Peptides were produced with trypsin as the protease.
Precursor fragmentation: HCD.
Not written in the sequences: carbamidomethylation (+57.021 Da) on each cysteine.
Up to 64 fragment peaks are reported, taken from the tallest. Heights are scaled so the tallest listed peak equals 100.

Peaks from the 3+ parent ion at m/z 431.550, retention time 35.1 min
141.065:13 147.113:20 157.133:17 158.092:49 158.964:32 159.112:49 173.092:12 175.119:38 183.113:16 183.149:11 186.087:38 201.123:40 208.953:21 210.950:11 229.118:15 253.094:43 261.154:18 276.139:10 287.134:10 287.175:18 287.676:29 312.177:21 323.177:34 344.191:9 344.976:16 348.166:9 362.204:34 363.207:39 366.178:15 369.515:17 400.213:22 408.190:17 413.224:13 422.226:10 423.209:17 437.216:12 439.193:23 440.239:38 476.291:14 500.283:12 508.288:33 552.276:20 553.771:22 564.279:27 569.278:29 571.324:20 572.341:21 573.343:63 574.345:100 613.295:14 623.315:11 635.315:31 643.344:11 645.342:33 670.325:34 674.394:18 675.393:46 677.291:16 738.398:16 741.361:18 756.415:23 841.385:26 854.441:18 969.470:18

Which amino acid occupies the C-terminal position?
The residue is arginine (R).

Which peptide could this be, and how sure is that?
SVHDLATEQHR
Match confidence: very high, 99%
Close rivals: none

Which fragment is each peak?
175.119: y1, 312.177: y2, 440.239: y3, 569.278: y4, 670.325: y5, 741.361: y6, 854.441: y7, 969.470: y8, 553.771: y9²⁺, 369.515: y9³⁺, 439.193: b4, 552.276: b5, 623.315: b6, 158.092: y1-NH3, 422.226: y3-H2O, 423.209: y3-NH3, 276.139: y4-H2O²⁺, 159.112: a2, 366.178: HDL internal, 437.216: HDLA internal